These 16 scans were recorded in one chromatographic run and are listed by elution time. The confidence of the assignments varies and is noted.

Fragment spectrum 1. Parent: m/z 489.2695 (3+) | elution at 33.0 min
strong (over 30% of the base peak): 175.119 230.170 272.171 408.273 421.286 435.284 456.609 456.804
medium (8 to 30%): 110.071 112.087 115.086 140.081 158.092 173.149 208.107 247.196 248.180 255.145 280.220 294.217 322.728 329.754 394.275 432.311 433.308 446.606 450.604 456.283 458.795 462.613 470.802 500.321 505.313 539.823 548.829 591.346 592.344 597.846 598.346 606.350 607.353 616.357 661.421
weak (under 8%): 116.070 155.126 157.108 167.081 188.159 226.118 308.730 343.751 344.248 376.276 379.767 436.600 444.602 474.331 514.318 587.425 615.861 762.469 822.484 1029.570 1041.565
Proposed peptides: {"(+229.16)-K(+229.16)GPQASS(+79.97)PR": "95%", "(+229.16)-K(+229.16)GPQAS(+79.97)SPR": "5%"}
The doubt is over which residue is modified.
Assignments under the best match:
112.09: imm R-NH3
157.11: y1-H2O
158.09: y1-NH3
175.12: y1
230.17: cleaved tag
255.15: y2-NH3
272.17: y2
294.22: b1^2
322.73: b2^2
435.28: b4^2
456.61: p-H3PO4^3
470.80: b5^2
505.31: b6-H2O^2
514.32: b6^2
548.83: b7-H3PO4^2
587.43: b1

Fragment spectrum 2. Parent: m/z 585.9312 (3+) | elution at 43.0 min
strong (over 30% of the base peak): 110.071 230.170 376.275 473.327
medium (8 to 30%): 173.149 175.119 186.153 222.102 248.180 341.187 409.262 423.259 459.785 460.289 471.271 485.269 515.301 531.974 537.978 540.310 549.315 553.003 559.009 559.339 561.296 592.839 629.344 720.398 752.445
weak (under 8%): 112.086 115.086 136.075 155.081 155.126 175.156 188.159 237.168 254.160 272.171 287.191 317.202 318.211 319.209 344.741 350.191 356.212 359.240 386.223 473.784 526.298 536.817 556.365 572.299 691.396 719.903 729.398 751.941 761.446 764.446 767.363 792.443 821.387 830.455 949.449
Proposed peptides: {"(+229.16)-SS(+79.97)WHQSSFHSTR": "85%"}
Assignments:
110.07: imm H
112.09: imm R-NH3
175.12: y1
230.17: cleaved tag
317.20: b1
386.22: b2-H3PO4
572.30: b3-H3PO4
821.39: y7
949.45: y8

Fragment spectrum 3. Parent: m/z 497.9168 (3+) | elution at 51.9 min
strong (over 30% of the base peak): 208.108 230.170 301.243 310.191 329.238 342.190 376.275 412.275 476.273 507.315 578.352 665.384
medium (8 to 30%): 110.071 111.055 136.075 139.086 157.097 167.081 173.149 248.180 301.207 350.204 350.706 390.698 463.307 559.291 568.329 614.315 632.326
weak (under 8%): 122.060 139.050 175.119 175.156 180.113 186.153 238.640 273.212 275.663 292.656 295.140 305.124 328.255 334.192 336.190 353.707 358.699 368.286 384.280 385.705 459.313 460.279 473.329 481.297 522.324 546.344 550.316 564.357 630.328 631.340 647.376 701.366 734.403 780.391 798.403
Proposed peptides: {"(+229.16)-VM(+15.99)SS(+79.97)PSAMK(+229.16)": "85%", "(+229.16)-VM(+15.99)S(+79.97)SPSAMK(+229.16)": "15%"}
The doubt is over which residue is modified.
Assignments under the best match:
230.17: cleaved tag
301.24: a1
329.24: b1
376.28: y1
412.28: b2-CH4SO
476.27: b2
507.32: y2
578.35: y3
632.33: b4-H3PO4
647.38: y4-H2O
665.38: y4

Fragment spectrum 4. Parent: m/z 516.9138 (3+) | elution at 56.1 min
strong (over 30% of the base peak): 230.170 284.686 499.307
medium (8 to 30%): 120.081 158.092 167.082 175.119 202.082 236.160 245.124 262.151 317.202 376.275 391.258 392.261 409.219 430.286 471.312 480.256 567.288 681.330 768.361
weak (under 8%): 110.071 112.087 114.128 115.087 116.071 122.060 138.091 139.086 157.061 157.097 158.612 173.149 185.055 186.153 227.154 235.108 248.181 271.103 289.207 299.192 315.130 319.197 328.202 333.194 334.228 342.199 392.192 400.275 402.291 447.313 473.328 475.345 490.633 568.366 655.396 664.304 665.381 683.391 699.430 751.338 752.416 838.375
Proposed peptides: {"(+229.16)-SLS(+79.97)PSSNSAFSR": "98%"}
Assignments:
112.09: imm R-NH3
120.08: imm F
158.09: y1-NH3
175.12: y1
230.17: cleaved tag
245.12: y2-NH3
262.15: y2
289.21: a1
317.20: b1
392.19: y3-NH3
402.29: a2
409.22: y3
430.29: b2
480.26: y4
499.31: b3-H3PO4
567.29: y5
664.30: y6-NH3
681.33: y6
683.39: b5-H3PO4
751.34: y7-NH3
768.36: y7
838.38: y8-NH3

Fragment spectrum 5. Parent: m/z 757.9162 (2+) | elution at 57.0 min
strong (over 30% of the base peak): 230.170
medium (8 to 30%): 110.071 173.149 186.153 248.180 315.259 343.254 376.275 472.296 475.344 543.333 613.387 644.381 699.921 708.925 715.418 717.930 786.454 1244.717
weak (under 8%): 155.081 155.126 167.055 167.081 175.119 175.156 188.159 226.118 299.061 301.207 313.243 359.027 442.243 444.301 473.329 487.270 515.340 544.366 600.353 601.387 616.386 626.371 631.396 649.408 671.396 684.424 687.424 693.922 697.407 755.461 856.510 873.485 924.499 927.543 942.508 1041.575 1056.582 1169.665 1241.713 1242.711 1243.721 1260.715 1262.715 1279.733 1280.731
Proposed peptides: {"(+229.16)-LEATAASS(+79.97)VK(+229.16)": "98%"}
Assignments:
230.17: cleaved tag
315.26: a1
343.25: b1
376.28: y1
444.30: a2
472.30: b2
475.34: y2
515.34: a3
543.33: b3
544.37: y3-H3PO4
616.39: a4
626.37: b4-H2O
631.40: y4-H3PO4
644.38: b4
687.42: a5
697.41: b5-H2O
708.93: p-H3PO4^2
715.42: b5
786.45: b6
873.49: b7
942.51: b8-H3PO4
1041.58: b9-H3PO4

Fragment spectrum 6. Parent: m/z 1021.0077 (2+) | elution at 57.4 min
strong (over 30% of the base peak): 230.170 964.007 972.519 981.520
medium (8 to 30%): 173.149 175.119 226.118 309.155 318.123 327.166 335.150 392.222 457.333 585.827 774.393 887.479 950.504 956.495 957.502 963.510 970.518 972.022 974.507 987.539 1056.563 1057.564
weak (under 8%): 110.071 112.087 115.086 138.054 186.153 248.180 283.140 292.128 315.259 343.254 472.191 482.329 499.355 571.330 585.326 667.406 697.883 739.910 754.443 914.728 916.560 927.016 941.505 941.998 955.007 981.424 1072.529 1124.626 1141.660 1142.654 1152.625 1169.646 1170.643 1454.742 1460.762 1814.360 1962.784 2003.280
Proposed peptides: {"(+229.16)-LRGQSTDS(+79.97)LPQTIC(+57.02)R": "99%"}
Assignments:
112.09: imm R-NH3
175.12: y1
230.17: cleaved tag
309.16: int PQT-H2O
315.26: a1
318.12: y2-NH3
327.17: int PQT
335.15: y2
343.25: b1
482.33: b2-NH3
499.36: b2
585.33: b9-H3PO4^2
585.83: b9-H3PO4^2 isotope
667.41: b4-NH3
697.88: b11-H3PO4^2
754.44: b5-NH3
774.39: y6
887.48: y7
956.50: y8-H3PO4
970.52: b7-NH3
972.02: p-H3PO4^2
987.54: b7
1056.56: b8-H3PO4
1057.56: b8-H3PO4 isotope
1169.65: b9-H3PO4
1170.64: b9-H3PO4 isotope

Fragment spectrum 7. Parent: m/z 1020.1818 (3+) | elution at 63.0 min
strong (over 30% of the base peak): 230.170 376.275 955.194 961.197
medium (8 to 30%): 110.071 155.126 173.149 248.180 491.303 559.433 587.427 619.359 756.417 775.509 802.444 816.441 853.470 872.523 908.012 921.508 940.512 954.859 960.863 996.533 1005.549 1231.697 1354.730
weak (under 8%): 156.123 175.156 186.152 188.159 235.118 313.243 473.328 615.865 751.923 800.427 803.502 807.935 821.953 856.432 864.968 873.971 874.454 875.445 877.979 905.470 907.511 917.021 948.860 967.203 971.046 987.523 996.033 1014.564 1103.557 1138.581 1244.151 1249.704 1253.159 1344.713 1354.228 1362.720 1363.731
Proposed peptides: {"(+229.16)-K(+229.16)SES(+79.97)PFRETEPLVS(+79.97)PHQDK(+229.16)": "98%"}
Assignments:
110.07: imm H
230.17: cleaved tag
376.28: y1
491.30: y2
559.43: a1
587.43: b1
619.36: y3
751.92: b9-H3PO4^2
756.42: y4
775.51: a3
803.50: b3
816.44: b10-H3PO4^2
853.47: y5
856.43: b10-H2O^2
864.97: b11-H3PO4^2
872.52: b4-H3PO4
873.97: y13-H3PO4^2
921.51: b12-H3PO4^2
971.05: b13-H3PO4^2
987.52: p-H3PO4^3
996.03: y15-H3PO4^2
996.53: y15-H3PO4^2 isotope
1231.70: y9-H3PO4

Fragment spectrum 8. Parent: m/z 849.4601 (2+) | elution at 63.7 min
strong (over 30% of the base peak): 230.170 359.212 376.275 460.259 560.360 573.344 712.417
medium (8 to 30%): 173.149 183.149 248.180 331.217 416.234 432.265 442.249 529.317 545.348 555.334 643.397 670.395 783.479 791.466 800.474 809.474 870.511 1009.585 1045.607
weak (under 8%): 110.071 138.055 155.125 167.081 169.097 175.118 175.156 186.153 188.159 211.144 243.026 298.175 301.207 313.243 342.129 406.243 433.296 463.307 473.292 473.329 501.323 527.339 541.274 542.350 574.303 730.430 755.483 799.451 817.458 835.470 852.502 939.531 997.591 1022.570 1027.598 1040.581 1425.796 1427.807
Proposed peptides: {"(+229.16)-ETLPISST(+79.97)PSK(+229.16)": "95%"}
Assignments:
183.15: int LP-CO
211.14: int LP
230.17: cleaved tag
298.18: int PIS
331.22: a1
359.21: b1
376.28: y1
432.27: a2
442.25: b2-H2O
460.26: b2
463.31: y2
542.35: y3-H2O
545.35: a3
555.33: b3-H2O
560.36: y3
573.34: b3
643.40: y4-H3PO4
670.40: b4
730.43: y5-H3PO4
755.48: a5
783.48: b5
800.47: p-H3PO4^2
817.46: y6-H3PO4
852.50: b6-H2O
870.51: b6
939.53: b7-H2O
1027.60: y8-H3PO4
1040.58: b8-H3PO4

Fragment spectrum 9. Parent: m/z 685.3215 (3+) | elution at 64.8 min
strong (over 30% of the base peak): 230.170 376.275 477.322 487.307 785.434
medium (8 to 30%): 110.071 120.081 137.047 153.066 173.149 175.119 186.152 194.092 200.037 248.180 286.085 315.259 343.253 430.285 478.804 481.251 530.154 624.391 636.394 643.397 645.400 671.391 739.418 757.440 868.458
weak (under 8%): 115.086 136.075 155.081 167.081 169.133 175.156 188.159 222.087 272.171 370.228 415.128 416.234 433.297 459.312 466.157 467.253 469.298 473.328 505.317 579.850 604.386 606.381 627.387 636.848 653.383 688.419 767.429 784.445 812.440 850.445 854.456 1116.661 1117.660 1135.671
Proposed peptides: {"(+229.16)-LSGPSNSS(+79.97)M(+15.99)EDFTK(+229.16)": "65%", "(+229.16)-LSGPSNS(+79.97)SM(+15.99)EDFTK(+229.16)": "35%"}
The doubt is over which residue is modified.
Assignments under the best match:
120.08: imm F
155.08: int GP
230.17: cleaved tag
315.26: a1
343.25: b1
376.28: y1
430.29: b2
459.31: a3
469.30: b3-H2O
477.32: y2
487.31: b3
606.38: y3-H2O
624.39: y3
643.40: a5
653.38: b5-H2O
671.39: b5
739.42: y4
757.44: a6
767.43: b6-H2O
785.43: b6
850.45: y5-H2O
854.46: b7-H2O
868.46: y5

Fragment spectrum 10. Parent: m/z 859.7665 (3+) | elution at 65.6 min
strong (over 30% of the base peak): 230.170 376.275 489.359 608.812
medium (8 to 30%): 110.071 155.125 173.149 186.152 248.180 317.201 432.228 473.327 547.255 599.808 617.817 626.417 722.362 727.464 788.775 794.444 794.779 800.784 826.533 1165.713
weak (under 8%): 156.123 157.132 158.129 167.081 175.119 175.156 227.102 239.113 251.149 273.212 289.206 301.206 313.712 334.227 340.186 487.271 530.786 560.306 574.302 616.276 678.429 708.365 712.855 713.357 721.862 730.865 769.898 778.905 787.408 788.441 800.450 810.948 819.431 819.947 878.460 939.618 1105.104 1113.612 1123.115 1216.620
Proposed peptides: {"(+229.16)-SDDS(+79.97)K(+229.16)SSS(+79.97)PELVTHLK(+229.16)": "85%", "(+229.16)-SDDSK(+229.16)S(+79.97)SS(+79.97)PELVTHLK(+229.16)": "5%"}
The doubt is over which residue is modified.
Assignments under the best match:
110.07: imm H
230.17: cleaved tag
289.21: a1
313.71: y3^2
317.20: b1
340.19: int PEL
376.28: y1
432.23: b2
487.27: b5-H3PO4^2
489.36: y2
530.79: b6-H3PO4^2
547.26: b3
574.30: b7-H3PO4^2
616.28: b4-H3PO4
626.42: y3
727.46: y4
826.53: y5
939.62: y6
1165.71: y8

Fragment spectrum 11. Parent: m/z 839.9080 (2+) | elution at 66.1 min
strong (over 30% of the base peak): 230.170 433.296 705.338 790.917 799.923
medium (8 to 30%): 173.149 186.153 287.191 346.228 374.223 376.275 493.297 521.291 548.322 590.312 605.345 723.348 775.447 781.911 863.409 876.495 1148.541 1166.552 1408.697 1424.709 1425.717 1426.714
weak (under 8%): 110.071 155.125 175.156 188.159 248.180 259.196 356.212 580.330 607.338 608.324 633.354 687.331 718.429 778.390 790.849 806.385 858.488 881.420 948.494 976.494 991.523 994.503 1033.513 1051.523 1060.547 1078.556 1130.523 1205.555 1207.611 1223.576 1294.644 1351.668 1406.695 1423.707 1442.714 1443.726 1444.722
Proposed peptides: {"(+229.16)-GSFS(+79.97)DTGLGDGK(+229.16)": "85%", "(+229.16)-GSFSDT(+79.97)GLGDGK(+229.16)": "10%"}
The doubt is over which residue is modified.
Assignments under the best match:
230.17: cleaved tag
259.20: a1
287.19: b1
346.23: a2
356.21: b2-H2O
374.22: b2
376.28: y1
433.30: y2
493.30: a3
521.29: b3
548.32: y3
590.31: b4-H3PO4
605.35: y4
705.34: b5-H3PO4
718.43: y5
775.45: y6
790.92: p-H3PO4^2
806.39: b6-H3PO4
858.49: y7-H2O
863.41: b7-H3PO4
876.50: y7
976.49: b8-H3PO4
991.52: y8
1033.51: b9-H3PO4
1060.55: y9-H3PO4
1148.54: b10-H3PO4
1205.56: b11-H3PO4
1207.61: y10-H3PO4
1294.64: y11-H3PO4

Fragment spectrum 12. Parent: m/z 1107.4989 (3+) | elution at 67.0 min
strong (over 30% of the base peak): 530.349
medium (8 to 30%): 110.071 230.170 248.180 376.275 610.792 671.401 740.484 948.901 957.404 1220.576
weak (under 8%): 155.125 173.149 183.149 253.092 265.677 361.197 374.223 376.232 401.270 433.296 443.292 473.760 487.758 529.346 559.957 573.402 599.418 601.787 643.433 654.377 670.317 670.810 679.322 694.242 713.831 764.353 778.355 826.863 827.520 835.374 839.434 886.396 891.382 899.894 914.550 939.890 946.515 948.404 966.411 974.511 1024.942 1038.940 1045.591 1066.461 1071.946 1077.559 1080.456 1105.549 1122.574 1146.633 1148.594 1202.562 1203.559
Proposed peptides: {"(+229.16)-GRLDSSEMDHS(+79.97)ENEDYTMSSPLPGK(+229.16)": "99%"}
Assignments:
110.07: imm H
230.17: cleaved tag
253.09: int DH
265.68: y3^2
376.28: y1
433.30: y2
443.29: b2
487.76: b7^2
530.35: y3
601.79: b9-H2O^2
610.79: b9^2
643.43: y4
654.38: b4-NH3
670.32: b10-H2O^2
670.81: b10-NH3^2
671.40: b4
679.32: b10^2
713.83: b11-H3PO4^2
740.48: y5
778.36: b12-H3PO4^2
827.52: y6
835.37: b13-H3PO4^2
899.89: b14-H3PO4^2
914.55: y7
946.52: a7
957.40: b15-H3PO4^2
974.51: b7
1038.94: b16-H3PO4^2
1045.59: y8
1077.56: a8
1105.55: b8
1146.63: y9
1202.56: b9-H2O
1203.56: b9-NH3
1220.58: b9

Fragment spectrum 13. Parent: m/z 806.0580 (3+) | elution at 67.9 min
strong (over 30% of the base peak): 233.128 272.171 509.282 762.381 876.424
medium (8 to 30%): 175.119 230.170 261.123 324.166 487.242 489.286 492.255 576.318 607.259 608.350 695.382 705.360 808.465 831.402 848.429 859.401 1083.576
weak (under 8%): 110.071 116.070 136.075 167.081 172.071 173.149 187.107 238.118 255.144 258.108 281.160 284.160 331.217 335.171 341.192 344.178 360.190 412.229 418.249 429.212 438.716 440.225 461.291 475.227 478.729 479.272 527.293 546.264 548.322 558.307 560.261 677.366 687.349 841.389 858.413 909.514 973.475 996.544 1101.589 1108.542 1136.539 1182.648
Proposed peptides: {"(+229.16)-TSASEGNPYVSSTLSVPAS(+79.97)PR": "99%"}
Assignments:
136.08: imm Y
172.07: int GN
175.12: y1
187.11: int VS
230.17: cleaved tag
233.13: int PY-CO
255.14: y2-NH3
261.12: int PY
272.17: y2
284.16: int SVP
331.22: b1
341.19: y3-H3PO4
360.19: int PYV
412.23: y4-H3PO4
418.25: b2
461.29: a3
489.29: b3
509.28: y5-H3PO4
548.32: a4
558.31: b4-H2O
576.32: b4
607.26: y5
608.35: y6-H3PO4
677.37: a5
687.35: b5-H2O
695.38: y7-H3PO4
705.36: b5
762.38: b6
808.47: y8-H3PO4
848.43: a7
858.41: b7-H2O
859.40: b7-NH3
876.42: b7
909.51: y9-H3PO4
973.48: b8
996.54: y10-H3PO4
1083.58: y11-H3PO4
1108.54: a9
1136.54: b9
1182.65: y12-H3PO4

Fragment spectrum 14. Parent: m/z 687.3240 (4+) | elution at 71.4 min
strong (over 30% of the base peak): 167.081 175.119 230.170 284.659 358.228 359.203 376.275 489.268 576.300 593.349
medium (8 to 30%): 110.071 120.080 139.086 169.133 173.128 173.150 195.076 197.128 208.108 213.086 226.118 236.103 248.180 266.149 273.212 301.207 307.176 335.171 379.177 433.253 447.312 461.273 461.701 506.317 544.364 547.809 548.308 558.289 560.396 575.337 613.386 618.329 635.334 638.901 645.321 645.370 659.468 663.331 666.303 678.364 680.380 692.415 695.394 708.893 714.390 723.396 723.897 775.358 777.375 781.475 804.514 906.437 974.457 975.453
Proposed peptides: {"(+229.16)-AGMSSNQSISS(+79.97)PVLDAVPRT(+79.97)PSR": "55%", "(+229.16)-AGMSSNQS(+79.97)ISSPVLDAVPRT(+79.97)PSR": "25%", "(+229.16)-AGMSSNQSIS(+79.97)SPVLDAVPRT(+79.97)PSR": "20%"}
The doubt is over which residue is modified.
Assignments under the best match:
175.12: y1
230.17: cleaved tag
273.21: a1
301.21: b1
358.23: b2
359.20: y3
433.25: y8-H3PO4^2
461.27: a3
489.27: b3
548.31: a4
558.29: b4-H2O
576.30: b4
635.33: a5
645.32: b5-H2O
645.37: y12-H3PO4^2
663.33: b5
695.39: y6-H3PO4
775.36: y6-H2O
777.38: b6
974.46: b8-H2O
975.45: b8-H2O isotope

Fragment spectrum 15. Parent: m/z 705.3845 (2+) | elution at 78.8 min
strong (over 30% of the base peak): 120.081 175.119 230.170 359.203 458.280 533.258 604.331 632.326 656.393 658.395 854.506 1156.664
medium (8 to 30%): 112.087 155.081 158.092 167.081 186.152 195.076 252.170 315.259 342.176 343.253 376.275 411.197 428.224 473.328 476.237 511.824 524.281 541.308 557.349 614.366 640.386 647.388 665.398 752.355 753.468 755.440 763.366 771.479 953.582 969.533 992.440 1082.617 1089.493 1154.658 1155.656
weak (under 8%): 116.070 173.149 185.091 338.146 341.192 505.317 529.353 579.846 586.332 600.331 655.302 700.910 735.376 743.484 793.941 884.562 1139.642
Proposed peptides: {"(+229.16)-LDVTILS(+79.97)PSR": "99%"}
Assignments:
112.09: imm R-NH3
158.09: y1-NH3
167.08: int PS-H2O
175.12: y1
185.09: int PS
230.17: cleaved tag
315.26: a1
341.19: y3-H2O
342.18: y3-NH3
343.25: b1
359.20: y3
428.22: y4-H3PO4
458.28: b2
529.35: a3
541.31: y5-H3PO4
557.35: b3
640.39: b4-H2O
656.39: p-H3PO4^2
658.40: b4
743.48: a5
753.47: b5-H2O
755.44: y7-H3PO4
771.48: b5
854.51: y8-H3PO4
884.56: b6
953.58: b7-H3PO4
969.53: y9-H3PO4

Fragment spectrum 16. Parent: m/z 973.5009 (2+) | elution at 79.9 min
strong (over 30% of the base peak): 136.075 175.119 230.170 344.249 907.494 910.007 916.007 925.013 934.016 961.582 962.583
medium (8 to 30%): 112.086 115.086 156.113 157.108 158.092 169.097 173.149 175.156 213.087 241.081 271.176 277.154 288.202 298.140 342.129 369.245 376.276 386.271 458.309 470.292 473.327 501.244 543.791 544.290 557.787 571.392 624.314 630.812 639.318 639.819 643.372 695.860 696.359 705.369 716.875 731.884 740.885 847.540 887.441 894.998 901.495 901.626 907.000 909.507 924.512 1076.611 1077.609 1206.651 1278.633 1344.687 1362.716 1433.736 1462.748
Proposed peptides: {"(+229.16)-RTSS(+79.97)EDNLYLAVLR": "60%", "(+229.16)-RTS(+79.97)SEDNLYLAVLR": "30%", "(+229.16)-RT(+79.97)SSEDNLYLAVLR": "5%"}
The doubt is over which residue is modified.
Assignments under the best match:
112.09: imm R-NH3
136.08: imm Y
157.11: y1-H2O
158.09: y1-NH3
175.12: y1
230.17: cleaved tag
271.18: y2-NH3
288.20: y2
386.27: b1
458.31: y4
470.29: b2-NH3
501.24: b7-H3PO4^2
557.79: b8-H3PO4^2
571.39: y5
639.32: b9-H3PO4^2
639.82: b9-H3PO4^2 isotope
643.37: b4-H3PO4
695.86: b10-H3PO4^2
731.88: y13-H3PO4^2
847.54: y7
887.44: b6-H3PO4
924.51: p-H3PO4^2
961.58: y8
962.58: y8 isotope
1076.61: y9
1077.61: y9 isotope
1462.75: y13-H3PO4

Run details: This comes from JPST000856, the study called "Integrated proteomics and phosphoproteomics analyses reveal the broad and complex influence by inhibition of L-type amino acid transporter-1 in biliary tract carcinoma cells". The sample material stems from Homo sapiens. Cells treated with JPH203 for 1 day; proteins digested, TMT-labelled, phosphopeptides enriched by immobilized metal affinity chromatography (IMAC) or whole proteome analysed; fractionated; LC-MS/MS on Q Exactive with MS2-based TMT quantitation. Recorded for this sample: strain: HuCCT1; material: biliary tract cancer cells; extract: IMAC phosphopeptide enrichment. Digestion protease: trypsin. Instrument of acquisition: Q Exactive.